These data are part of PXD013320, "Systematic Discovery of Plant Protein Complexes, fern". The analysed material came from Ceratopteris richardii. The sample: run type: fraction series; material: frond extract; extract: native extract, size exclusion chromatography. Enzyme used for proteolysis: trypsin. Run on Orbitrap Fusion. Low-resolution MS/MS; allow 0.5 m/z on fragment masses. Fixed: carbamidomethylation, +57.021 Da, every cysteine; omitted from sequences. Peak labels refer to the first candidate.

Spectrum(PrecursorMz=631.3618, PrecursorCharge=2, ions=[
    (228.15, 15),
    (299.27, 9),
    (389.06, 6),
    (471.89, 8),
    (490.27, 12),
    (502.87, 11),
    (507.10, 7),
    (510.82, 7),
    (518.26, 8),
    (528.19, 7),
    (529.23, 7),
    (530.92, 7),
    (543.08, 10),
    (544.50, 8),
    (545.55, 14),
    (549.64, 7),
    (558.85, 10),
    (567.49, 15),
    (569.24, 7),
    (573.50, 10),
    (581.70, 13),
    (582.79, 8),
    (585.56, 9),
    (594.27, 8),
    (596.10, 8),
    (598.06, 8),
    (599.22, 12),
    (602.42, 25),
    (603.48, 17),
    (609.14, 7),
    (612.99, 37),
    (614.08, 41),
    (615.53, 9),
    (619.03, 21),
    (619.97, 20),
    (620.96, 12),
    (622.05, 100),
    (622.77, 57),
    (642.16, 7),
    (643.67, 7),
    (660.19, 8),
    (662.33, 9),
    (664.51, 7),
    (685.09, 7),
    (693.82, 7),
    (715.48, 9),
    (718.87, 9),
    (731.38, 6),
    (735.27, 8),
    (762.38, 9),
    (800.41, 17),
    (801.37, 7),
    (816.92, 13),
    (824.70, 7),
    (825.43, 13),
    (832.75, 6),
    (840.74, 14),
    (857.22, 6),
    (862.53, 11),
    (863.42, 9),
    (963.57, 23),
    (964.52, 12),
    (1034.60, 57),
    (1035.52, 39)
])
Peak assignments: parent-H2O^2+ = 622.05, y10 = 1034.60, y10 isotope = 1035.52, y6 = 602.42, y9 = 963.57, b2 = 228.15, y9 isotope = 964.52, y8 = 862.53, y7 = 715.48, b3 = 299.27, b5-H2O = 529.23
Candidate peptides:
- VQATFLGGVLEK: high
Calculated monoisotopic mass: 1260.7078 Da
Precursor mass error: +1.0 ppm
Protein: Peptidase S49 domain-containing protein (KP509_37G010400, A0A8T2Q687)
Protein positions: 261-272
Organism: Ceratopteris richardii
Measured neutral mass: 1260.709 Da
Stretches of unproven order: V1-Q2, G7-K12